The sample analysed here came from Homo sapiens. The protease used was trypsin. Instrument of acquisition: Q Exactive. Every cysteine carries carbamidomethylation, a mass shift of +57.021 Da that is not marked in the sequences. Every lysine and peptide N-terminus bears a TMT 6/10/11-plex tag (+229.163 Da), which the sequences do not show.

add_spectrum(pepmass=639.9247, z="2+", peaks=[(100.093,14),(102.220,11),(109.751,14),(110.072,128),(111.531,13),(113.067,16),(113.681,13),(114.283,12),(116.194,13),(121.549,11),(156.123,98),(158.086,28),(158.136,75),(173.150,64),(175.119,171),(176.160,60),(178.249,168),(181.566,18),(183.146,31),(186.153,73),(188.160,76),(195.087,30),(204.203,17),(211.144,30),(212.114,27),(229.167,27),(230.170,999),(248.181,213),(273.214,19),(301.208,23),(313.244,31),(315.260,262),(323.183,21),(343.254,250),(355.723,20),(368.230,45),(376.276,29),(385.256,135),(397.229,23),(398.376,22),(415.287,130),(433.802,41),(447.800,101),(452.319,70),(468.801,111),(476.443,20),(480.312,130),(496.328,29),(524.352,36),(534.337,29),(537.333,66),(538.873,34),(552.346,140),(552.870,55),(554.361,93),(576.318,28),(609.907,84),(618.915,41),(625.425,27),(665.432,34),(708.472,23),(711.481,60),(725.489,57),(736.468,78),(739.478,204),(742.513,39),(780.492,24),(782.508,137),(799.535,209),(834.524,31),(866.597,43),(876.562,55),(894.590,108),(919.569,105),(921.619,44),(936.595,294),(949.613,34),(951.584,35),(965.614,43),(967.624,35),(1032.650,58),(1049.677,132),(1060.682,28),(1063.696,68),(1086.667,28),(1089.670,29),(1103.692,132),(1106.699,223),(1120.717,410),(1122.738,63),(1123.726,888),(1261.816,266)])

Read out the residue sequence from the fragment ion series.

The neutral mass is 1277.835 Da for the 2+ precursor at m/z 639.9247.

y series from the C-terminal end, starting value H2O + H+ (19.018):
y1 175.119: +156.101 = R
y3 385.256: +210.137 = a mass that would fit L/I + P
y4 742.513: +357.257 = K(+229.16)
y5 799.535: +57.022 = G
y6 936.595: +137.060 = H
Last y -> MH+ (whole peptide): 342.25 = L/I with the terminal +229.16

b ladder, read from the N-terminal end, beginning with a proton (1.007):
b1 343.254: +342.247 = L/I with the terminal +229.16
b2 480.312: +137.058 = H
b3 537.333: +57.021 = G
b4 894.590: +357.257 = K(+229.16)
Last b ion to whole peptide (MH+, less water): 366.24 = a gap (residues unknown)

That gives LHGK(210.137 Da)R; these steps do not settle the rest. Any L could be I.

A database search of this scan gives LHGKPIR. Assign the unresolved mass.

The gap of 210.137 is PI, calculated 210.137.
Peptide mass: 1277.834 Da (calculated).

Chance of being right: 0.98
Annotation: y1 +R 175.119; y3 +PI 385.256; y4 +K 742.513; y5 +G 799.535; y6 +H 936.595; y6^2 468.801; b1 +L 343.254; b2 +H 480.312; b3 +G 537.333; b4 +K 894.590; b4^2 447.800; b5^2 +P 496.328; b6^2 +I 552.870; y3-17 368.230; y4-17 725.489; y5-17 782.508; y6-17 919.569; a1 315.260; a2 452.319; a4 866.597; internal-HGK 552.346; internal-GKPI 625.425; Imm-H 110.072; intact tag 230.170